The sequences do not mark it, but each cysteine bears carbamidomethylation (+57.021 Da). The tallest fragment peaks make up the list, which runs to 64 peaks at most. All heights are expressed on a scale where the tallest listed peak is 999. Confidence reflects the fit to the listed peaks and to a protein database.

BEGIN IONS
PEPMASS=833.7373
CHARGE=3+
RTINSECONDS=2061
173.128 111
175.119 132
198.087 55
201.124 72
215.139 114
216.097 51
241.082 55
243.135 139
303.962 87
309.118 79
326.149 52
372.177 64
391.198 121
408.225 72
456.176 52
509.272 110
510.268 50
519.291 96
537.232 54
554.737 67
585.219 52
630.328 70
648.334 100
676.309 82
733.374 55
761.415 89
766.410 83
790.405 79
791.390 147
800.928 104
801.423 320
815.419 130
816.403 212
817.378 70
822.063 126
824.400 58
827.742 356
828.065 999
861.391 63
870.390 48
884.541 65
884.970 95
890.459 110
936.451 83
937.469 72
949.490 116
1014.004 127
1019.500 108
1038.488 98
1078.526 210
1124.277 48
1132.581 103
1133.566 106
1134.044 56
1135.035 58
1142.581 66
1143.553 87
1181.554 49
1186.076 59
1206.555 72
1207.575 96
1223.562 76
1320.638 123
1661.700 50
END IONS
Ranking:
* QSQEEETHRLEIEELEKSER (confident, 99%)
Share of listed intensity explained: 54%
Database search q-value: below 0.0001
Species: Mus musculus
Observed mass: 2498.190 Da
Order not shown by the fragments: T7-E11, S18-E19
Peak labels:
828.065	p-NH3+++
827.742	p-H2O+++
1078.526	y17++
243.135	internal LE
175.119	y1+
1014.004	y16++
391.198	y3+
949.490	y15++
215.139	internal LE-CO
890.459	y7+
1019.500	y8+
1133.566	y18-H2O++
1132.581	y9+
648.334	y5+
519.291	y4+
884.970	y14++
761.415	y6+
630.328	y5-H2O+
554.737	b9-NH3++
372.177	internal EIE
861.391	b14-NH3++
1186.076	y19++
1134.044	y18-NH3++
198.087	b2-H2O+
456.176	b4-NH3+
326.149	b3-H2O+
585.219	b5-NH3+
216.097	b2+

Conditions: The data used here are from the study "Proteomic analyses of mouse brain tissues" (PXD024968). In terms of species, the sample is from Mus musculus. Protein digestion was performed with trypsin. The fragmentation method was HCD, and the measurements were made on Q Exactive HF.